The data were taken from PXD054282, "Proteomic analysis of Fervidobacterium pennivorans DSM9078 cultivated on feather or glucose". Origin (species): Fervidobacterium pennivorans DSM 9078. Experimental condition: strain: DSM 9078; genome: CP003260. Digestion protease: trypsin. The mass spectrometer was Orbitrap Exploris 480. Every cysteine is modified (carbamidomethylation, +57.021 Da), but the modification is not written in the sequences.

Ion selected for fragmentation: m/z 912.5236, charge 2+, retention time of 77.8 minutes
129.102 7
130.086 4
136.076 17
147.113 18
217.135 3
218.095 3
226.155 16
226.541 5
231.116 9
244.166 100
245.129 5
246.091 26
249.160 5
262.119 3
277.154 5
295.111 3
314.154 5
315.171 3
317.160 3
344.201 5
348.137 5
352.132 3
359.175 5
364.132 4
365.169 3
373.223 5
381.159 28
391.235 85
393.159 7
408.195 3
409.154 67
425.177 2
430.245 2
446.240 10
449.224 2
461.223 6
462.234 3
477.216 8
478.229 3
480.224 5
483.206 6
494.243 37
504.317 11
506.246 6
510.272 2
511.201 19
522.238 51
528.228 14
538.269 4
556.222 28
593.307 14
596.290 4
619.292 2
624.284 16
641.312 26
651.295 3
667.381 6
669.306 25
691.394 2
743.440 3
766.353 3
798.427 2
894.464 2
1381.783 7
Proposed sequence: VMIVPGSANVIGGQGAIIK
How sure: very weak, 30%
Close rivals: none of these [moderate, 70%]
Fragment assignments: 129.102 is y1-H2O; 130.086 is y1-NH3; 147.113 is y1; 231.116 is b2; 344.201 is b3; 691.394 is y15 2+; 743.440 is y8; 1381.783 is y15